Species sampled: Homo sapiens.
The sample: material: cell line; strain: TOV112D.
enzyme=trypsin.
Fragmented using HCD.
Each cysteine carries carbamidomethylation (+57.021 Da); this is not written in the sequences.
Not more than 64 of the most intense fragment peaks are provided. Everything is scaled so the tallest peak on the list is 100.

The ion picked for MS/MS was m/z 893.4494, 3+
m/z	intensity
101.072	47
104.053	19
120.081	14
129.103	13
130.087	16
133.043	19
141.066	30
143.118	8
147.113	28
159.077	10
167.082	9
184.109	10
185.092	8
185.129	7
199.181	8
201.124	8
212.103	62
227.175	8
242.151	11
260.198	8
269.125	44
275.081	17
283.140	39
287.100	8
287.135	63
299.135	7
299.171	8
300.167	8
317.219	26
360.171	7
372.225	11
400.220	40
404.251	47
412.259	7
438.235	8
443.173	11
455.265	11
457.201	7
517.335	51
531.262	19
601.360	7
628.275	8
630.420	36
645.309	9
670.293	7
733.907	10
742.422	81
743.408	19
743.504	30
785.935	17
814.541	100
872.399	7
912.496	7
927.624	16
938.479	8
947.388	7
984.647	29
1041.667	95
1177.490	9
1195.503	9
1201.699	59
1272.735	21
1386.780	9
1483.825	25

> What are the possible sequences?
GTQLMNGTSMSSPNACGGIALILSGLK
Probability: 0.99

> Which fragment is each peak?
814.541 y8; 1041.667 y11; 742.422 y15 2+; 287.135 b3; 212.103 internal PN; 1201.699 y12; 517.335 y5; 101.072 Q immonium; 404.251 y4; 269.125 b3-H2O; 400.220 b4; 283.140 internal PNA; 630.420 y6; 141.066 b2-H2O; 743.504 y7; 984.647 y10; 147.113 y1; 317.219 y3; 1483.825 y15; 1272.735 y13; 531.262 b5; 133.043 C(cam) immonium; 104.053 M immonium; 275.081 internal CGG; 785.935 y16 2+; 927.624 y9; 130.087 y1-NH3; 129.103 y1-H2O; 443.173 internal PNAC; 372.225 a4; 242.151 internal QL; 184.109 internal PN-CO; 159.077 b2; 733.907 y15-NH3 2+; 645.309 b6; 1386.780 y14; 1195.503 b12; 1177.490 b12-H2O; 167.082 internal SP-H2O; 227.175 internal LI; 201.124 internal LS; 260.198 y2; 628.275 b6-NH3; 299.171 internal GGIA; 199.181 internal LI-CO; 938.479 y19 2+; 185.092 internal SP; 185.129 internal IA; 872.399 b9-H2O; 299.135 internal SPN